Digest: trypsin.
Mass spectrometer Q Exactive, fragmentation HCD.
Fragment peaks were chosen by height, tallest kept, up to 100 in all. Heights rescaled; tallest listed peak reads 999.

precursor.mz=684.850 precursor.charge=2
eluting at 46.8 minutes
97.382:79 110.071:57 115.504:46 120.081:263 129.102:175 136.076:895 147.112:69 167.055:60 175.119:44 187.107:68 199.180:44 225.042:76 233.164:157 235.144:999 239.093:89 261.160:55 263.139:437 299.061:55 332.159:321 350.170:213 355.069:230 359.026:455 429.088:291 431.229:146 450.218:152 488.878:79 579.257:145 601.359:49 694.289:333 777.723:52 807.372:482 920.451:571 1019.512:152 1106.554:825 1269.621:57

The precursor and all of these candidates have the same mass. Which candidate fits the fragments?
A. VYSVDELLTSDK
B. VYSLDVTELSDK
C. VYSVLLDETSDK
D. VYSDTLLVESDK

C, which is VYSVLLDETSDK. Matched b and y ions by option: 8 for A, 6 for B, 11 for C and 6 for D.

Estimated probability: 99%
Fragment annotation:
| m/z | ion |
|---|---|
| 129.10 | y1-H2O |
| 136.08 | Y immonium |
| 147.11 | y1 |
| 187.11 | internal SV |
| 235.14 | a2 |
| 263.14 | b2 |
| 332.16 | b3-H2O |
| 350.17 | b3 |
| 431.23 | b4-H2O |
| 450.22 | y4 |
| 579.26 | y5 |
| 694.29 | y6 |
| 807.37 | y7 |
| 920.45 | y8 |
| 1019.51 | y9 |
| 1106.55 | y10 |
| 1269.62 | y11 |